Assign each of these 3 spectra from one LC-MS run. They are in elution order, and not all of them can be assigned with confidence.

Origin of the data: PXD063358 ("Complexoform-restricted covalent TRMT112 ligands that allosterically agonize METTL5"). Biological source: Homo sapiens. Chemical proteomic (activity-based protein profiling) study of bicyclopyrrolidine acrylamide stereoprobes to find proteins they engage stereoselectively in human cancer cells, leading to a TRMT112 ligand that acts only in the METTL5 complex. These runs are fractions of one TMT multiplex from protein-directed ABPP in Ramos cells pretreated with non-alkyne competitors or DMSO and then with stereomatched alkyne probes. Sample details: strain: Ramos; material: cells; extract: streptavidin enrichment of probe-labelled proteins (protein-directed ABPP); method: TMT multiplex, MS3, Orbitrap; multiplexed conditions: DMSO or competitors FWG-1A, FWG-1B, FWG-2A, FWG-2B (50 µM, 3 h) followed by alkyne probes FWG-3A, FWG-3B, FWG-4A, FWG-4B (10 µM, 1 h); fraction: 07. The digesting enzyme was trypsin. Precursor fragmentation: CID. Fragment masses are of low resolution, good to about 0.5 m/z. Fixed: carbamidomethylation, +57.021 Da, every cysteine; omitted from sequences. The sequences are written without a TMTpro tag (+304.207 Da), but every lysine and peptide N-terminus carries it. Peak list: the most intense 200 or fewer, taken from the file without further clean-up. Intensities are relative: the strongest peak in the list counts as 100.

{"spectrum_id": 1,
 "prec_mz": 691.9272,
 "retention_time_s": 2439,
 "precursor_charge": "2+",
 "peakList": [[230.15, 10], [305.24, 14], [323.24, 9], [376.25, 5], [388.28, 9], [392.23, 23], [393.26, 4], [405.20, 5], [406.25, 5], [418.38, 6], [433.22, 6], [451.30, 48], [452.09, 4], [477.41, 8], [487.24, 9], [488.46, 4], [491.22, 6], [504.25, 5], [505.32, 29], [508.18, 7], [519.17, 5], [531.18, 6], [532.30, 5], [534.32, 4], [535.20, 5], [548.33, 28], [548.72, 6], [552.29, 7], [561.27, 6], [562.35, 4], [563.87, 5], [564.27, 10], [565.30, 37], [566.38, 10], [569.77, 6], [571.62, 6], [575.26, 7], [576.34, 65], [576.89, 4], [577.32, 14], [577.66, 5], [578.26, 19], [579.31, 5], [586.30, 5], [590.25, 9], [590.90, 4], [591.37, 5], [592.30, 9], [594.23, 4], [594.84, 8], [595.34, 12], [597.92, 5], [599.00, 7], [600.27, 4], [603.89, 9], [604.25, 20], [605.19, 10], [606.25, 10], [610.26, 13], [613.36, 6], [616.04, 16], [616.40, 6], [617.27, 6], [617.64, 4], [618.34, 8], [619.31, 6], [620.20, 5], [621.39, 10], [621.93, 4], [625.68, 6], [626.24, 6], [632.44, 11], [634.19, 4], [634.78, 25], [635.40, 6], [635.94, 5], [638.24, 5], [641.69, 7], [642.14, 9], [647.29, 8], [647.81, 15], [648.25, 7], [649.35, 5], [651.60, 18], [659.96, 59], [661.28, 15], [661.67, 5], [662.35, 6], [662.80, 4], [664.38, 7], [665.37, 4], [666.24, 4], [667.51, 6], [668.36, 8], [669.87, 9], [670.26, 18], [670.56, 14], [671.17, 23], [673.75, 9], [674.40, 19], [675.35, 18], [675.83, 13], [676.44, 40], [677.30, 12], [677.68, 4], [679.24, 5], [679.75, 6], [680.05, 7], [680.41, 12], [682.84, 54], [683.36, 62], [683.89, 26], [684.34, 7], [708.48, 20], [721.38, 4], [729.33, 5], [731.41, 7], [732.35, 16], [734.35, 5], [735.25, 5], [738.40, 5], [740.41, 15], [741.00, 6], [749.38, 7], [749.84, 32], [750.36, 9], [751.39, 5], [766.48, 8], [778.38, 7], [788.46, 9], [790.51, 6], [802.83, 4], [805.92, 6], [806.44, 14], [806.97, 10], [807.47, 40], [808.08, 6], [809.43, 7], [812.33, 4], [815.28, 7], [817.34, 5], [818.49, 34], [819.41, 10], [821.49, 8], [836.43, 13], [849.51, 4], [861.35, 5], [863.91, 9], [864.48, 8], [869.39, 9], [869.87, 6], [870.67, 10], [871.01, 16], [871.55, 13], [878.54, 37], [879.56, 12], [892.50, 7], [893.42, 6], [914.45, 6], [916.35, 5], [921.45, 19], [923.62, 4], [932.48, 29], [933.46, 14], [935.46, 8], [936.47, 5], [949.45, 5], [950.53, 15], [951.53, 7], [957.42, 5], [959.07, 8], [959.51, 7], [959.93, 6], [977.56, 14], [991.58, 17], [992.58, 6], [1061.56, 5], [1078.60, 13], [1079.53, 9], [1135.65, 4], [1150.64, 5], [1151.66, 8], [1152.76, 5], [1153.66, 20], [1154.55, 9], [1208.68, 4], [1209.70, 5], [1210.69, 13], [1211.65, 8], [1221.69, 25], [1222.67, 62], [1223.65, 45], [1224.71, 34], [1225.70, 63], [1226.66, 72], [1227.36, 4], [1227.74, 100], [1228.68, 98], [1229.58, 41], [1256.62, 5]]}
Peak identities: 451.30 is y1 +K, 565.30 is y2 +N, 807.47 is y4 +IE, 878.54 is y5 +A, 991.58 is y6 +I, 392.23 is b1 +S, 505.32 is b2 +I, 576.34 is b3 +A, 818.49 is b5 +IE, 932.48 is b6 +N, 477.41 is a2, 487.24 is b2-H2O or y6-H2O²⁺, 548.33 is a3 or y2-NH3, 683.36 is parent-H2O²⁺, 393.26 is b1 M+1, 566.38 is y2 M+1, 819.41 is b5 M+1, 879.56 is y5 M+1, 933.46 is b6 M+1, 992.58 is y6 M+1
Candidate: SIAIENK
Estimated probability: 40%
Could also be: something unlisted, 60%

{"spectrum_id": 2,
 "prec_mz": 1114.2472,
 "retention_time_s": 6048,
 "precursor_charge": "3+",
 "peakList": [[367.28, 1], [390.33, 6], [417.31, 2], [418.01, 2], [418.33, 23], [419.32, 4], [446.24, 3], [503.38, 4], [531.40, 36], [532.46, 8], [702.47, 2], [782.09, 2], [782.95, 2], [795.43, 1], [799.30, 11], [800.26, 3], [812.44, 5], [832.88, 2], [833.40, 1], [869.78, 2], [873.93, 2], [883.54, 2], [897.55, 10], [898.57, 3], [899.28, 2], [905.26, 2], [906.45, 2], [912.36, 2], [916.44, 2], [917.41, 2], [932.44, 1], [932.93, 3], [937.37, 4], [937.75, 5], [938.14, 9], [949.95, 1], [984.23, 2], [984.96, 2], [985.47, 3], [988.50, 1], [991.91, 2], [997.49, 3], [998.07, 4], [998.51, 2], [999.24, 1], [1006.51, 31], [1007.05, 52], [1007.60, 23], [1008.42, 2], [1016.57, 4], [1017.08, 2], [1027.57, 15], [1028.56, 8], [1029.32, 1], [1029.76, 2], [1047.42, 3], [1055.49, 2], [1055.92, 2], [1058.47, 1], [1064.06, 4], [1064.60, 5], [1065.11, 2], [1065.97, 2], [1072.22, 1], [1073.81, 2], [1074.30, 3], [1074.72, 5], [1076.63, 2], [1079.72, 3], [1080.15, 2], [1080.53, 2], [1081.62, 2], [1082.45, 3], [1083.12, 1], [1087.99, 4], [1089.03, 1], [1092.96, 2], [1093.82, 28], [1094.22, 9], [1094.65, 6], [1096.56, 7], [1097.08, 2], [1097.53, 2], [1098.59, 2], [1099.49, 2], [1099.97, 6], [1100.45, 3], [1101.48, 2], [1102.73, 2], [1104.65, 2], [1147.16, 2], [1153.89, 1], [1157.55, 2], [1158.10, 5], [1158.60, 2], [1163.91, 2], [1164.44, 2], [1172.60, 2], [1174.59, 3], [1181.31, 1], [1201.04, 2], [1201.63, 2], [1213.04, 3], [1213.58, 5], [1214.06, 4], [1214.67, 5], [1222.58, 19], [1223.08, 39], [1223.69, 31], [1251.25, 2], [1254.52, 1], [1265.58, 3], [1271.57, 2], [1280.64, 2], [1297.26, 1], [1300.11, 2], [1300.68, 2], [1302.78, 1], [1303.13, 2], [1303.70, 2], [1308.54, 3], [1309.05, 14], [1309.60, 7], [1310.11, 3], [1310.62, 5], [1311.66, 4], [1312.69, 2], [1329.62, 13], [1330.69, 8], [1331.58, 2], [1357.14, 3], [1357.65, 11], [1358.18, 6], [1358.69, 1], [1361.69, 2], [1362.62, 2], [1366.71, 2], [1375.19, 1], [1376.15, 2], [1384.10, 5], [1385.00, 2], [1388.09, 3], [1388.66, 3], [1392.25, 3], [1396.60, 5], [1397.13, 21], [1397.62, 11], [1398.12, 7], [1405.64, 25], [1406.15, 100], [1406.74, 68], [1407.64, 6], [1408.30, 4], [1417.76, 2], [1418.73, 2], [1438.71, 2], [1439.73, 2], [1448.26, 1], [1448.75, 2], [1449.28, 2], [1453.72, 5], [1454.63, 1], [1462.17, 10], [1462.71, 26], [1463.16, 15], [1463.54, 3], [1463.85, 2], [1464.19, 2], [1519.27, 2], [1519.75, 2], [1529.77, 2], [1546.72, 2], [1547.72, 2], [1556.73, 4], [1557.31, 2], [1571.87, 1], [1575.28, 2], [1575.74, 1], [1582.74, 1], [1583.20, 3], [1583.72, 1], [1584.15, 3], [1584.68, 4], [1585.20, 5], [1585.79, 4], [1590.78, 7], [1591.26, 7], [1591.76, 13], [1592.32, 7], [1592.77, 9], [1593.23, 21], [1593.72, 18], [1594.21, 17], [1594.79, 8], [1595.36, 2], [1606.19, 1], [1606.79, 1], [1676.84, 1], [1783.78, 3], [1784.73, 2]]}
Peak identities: 446.24 is y4, 812.44 is y8, 1027.57 is y11 +GSA, 1006.51 is y20²⁺, 1064.06 is y21²⁺ +D, 1223.08 is y24²⁺ +TSE, 1309.05 is y26²⁺ +GD, 1357.65 is y27²⁺ +P, 1406.15 is y28²⁺ +P, 1462.71 is y29²⁺ +L, 418.33 is b1 +L, 531.40 is b2 +L, 897.55 is b6, 1329.62 is b10, 938.14 is b15²⁺, 390.33 is a1, 503.38 is a2, 1397.13 is y28-H2O²⁺ or y28-NH3²⁺, 419.32 is b1 M+1, 532.46 is b2 M+1, 898.57 is b6 M+1, 1028.56 is y11 M+1, 1330.69 is b10 M+1
Candidate: LLPPGDTSEDSLFTPRPGEGSAPGVLPSSR
Estimated probability: 90%
Calculated monoisotopic mass: 3339.7271 Da | Mass error: -2.2 ppm | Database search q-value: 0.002 | Protein match: Pleckstrin homology domain-containing family A member 2 (PLEKHA2, Q9HB19)

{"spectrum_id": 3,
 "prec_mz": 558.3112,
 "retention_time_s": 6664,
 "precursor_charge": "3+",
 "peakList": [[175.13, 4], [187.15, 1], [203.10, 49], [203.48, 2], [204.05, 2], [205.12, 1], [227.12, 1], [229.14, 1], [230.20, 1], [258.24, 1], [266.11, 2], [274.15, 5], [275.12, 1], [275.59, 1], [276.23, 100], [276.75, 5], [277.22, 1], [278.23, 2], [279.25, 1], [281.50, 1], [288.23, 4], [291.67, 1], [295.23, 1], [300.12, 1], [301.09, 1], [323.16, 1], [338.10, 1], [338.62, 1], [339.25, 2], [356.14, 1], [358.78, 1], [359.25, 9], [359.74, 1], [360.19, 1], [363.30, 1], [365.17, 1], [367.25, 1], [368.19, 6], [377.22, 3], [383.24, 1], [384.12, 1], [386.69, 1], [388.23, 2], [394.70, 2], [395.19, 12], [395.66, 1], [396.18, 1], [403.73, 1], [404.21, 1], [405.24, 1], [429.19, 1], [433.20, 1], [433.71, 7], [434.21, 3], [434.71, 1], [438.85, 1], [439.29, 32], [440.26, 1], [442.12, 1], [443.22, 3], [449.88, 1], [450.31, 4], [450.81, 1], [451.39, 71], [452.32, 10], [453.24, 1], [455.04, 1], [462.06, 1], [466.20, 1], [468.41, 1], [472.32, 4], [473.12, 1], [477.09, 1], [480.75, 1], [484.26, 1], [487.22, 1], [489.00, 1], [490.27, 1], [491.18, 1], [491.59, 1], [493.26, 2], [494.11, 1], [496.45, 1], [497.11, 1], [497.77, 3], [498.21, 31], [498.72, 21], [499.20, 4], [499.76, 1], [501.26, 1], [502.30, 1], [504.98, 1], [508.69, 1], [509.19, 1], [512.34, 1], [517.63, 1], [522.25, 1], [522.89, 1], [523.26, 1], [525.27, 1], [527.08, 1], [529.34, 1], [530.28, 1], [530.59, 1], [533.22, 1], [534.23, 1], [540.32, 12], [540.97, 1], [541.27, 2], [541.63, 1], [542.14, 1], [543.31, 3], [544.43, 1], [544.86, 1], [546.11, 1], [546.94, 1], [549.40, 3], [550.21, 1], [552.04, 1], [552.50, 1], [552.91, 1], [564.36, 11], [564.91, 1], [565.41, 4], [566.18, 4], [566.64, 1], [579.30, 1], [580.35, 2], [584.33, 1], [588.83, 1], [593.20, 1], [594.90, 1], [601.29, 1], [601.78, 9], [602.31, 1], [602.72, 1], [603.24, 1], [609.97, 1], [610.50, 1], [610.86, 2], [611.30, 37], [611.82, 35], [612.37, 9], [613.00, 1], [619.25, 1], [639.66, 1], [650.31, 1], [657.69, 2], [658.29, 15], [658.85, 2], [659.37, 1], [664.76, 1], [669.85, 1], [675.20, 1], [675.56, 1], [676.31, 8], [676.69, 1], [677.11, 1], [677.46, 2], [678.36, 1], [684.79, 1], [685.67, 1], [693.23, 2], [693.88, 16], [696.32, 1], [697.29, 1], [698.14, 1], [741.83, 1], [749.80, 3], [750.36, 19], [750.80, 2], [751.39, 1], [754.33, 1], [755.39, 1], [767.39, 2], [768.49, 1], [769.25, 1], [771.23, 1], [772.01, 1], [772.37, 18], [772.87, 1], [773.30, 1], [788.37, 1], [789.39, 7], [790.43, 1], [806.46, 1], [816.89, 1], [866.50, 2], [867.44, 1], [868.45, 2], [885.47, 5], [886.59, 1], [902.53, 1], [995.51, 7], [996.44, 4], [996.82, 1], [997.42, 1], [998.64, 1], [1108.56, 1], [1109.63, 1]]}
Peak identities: no assignments
Candidate: unidentified